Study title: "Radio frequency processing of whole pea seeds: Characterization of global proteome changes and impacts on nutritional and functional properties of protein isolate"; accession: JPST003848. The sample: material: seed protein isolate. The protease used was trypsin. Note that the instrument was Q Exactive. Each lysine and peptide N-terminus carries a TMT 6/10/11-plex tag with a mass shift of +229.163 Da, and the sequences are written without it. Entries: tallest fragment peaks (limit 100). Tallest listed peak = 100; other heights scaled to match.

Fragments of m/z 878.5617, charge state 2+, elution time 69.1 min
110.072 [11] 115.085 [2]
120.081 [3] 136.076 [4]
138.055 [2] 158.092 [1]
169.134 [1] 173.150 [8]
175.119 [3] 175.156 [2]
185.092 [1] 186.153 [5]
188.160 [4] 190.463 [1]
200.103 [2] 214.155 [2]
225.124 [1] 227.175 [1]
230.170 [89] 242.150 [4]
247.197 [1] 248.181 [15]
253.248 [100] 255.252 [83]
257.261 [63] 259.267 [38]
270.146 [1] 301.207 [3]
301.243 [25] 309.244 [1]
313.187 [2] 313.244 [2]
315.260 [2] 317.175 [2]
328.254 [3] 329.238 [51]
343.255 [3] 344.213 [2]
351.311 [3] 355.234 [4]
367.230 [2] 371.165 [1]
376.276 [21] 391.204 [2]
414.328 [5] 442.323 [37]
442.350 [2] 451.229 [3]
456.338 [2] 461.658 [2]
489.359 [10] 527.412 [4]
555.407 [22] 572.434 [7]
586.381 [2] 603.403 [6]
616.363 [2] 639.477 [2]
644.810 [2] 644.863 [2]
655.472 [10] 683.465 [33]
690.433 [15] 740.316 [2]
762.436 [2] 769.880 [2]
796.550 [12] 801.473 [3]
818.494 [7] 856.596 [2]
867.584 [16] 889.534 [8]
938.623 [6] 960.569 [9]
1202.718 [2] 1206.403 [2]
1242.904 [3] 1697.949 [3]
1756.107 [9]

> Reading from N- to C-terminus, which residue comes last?
K, that is, lysine.

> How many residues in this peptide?
The peptide has 12 residues.

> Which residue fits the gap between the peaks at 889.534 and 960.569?
Between the peaks lies a gap of 71.035, matching alanine (A), for which the residue mass is 71.037.

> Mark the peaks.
{"y1": 376.276, "y2": 489.359, "y3": 603.403, "y4": 690.433, "y5": 818.494, "y6": 889.534, "y7": 960.569, "b1": 329.238, "b2": 442.323, "b3": 555.407, "b4": 683.465, "b5": 796.550, "b6": 867.584, "b7": 938.623, "y3-NH3": 586.381, "y5-NH3": 801.473, "a1": 301.243, "a2": 414.328, "a3": 527.412, "a4": 655.472, "p": 1756.107, "int(QLA)": 313.187, "int(ILQ)": 355.234, "whole tag": 230.170}

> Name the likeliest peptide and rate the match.
VILQLAAQSNLK
Estimated confidence: 99%

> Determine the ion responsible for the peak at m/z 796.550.
m/z 796.550: b5, the first 5 residues (VILQL), charge 1+.